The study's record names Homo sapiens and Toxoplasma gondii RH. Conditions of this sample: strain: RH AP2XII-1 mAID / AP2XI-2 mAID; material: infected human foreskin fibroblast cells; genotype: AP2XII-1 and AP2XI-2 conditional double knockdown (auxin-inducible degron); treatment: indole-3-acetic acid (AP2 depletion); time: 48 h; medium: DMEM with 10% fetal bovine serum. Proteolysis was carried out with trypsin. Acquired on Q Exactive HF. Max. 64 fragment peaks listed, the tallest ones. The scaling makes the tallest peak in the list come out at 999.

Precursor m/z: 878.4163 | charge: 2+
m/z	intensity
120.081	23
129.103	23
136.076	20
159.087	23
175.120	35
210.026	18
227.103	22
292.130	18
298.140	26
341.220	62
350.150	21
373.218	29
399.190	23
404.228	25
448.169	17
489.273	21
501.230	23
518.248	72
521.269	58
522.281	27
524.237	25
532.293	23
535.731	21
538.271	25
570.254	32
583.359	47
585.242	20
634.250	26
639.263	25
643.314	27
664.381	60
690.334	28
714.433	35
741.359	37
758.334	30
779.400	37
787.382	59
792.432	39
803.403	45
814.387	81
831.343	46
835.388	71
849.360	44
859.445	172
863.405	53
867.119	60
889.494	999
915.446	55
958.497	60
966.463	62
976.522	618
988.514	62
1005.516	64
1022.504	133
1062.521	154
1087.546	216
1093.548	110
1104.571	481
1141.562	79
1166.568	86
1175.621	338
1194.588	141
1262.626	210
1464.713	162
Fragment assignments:
  120.081 Imm-F
  175.120 y1
  292.130 b3
  404.228 y3
  634.250 b7-H2O
  664.381 y5
  792.432 y7
  889.494 y8
  976.522 y9
  1087.546 y10-NH3
  1104.571 y10
  1175.621 y11
  1464.713 y14
First choice: GFSSDSAQSPGAFLQTR
Estimated probability: 90%
Close rivals: n/a
PTMs: none
Theoretical neutral mass: 1754.8224 Da
Mass error: -2.5 ppm
Share of listed intensity explained: 53%
Precursor neutral mass: 1754.818 Da